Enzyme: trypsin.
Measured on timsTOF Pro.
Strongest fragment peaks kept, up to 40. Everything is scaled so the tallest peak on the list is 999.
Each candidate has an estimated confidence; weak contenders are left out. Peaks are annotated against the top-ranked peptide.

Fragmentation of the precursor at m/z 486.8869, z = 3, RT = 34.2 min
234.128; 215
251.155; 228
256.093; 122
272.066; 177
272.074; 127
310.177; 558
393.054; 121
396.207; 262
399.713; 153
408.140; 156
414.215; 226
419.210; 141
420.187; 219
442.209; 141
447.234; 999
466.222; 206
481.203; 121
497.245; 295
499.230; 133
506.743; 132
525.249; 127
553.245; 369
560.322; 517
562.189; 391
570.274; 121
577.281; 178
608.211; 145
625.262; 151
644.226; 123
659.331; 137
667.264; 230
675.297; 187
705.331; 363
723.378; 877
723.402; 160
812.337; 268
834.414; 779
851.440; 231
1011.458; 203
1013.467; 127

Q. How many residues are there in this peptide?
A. Residues: 11.

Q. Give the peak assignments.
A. 447.234 y3, 723.378 y5, 834.414 y6-NH3, 310.177 y2, 560.322 y4, 851.440 y6, 414.215 internal YLH, 1011.458 y7, 608.211 b5, 481.203 prec-NH3^3+, 570.274 y8^2+

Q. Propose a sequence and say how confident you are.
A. FGDQC(cam)QYLHYK
Reliability: 0.99
Other possibilities: none in contention

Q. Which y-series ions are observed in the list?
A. y2, y3, y4, y5, y6, y7 and y8.

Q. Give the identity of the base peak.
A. That's y3 at m/z 447.234, in other words the last 3 residues (HYK), charge 1+.